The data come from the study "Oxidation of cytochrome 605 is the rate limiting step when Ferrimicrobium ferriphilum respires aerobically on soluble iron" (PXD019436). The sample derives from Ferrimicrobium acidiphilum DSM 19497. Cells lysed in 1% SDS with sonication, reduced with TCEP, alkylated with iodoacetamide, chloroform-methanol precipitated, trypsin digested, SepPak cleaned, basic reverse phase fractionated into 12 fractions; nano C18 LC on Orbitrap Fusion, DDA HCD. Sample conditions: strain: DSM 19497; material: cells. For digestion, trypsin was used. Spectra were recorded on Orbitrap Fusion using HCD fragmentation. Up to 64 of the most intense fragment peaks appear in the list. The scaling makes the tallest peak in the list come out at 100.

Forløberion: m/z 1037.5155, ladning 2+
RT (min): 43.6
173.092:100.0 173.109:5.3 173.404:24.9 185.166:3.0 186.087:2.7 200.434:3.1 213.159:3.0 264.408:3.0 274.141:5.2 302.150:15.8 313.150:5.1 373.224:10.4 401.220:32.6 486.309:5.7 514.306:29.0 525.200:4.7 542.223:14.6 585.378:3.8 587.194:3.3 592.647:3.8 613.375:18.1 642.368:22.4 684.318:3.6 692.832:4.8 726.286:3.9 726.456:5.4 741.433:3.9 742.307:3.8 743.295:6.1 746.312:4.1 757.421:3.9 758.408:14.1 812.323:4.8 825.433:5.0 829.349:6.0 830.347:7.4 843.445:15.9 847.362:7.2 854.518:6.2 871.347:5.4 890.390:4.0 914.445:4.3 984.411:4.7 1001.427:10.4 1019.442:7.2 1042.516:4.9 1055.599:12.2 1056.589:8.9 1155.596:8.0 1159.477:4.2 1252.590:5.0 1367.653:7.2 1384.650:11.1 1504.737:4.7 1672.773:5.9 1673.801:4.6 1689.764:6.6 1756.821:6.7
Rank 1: VIPGFVIQGGSPTNNDFGTPG - 90%
Chemical formula: C93H140N24O30 | Monoisotopic mass: 2073.0167 Da | Mass error: -0.1 ppm | Share of listed intensity explained: 52% | Bonds covered: 8 of 20 | From protein: Peptidyl-prolyl cis-trans isomerase (cypB, A0A0D8FTG1) | Organism: Ferrimicrobium acidiphilum | Observed mass: 2073.016 Da | Termini: one end was not made by the enzyme
Peak labels:
y2 +PG 173.092
y3 +T 274.141
y10 1019.442
b2 +VI 213.159
b5 +PGF 514.306
b6 +V 613.375
b7 +I 726.456
b8 +Q 854.518
b11 +GGS 1055.599
y4-H2O 313.150
y10-H2O 1001.427
y17-H2O 1689.764
a2 185.166
a5 486.309
a6 585.378
int PGF 302.150
int PGFV 401.220
int PTNND 542.223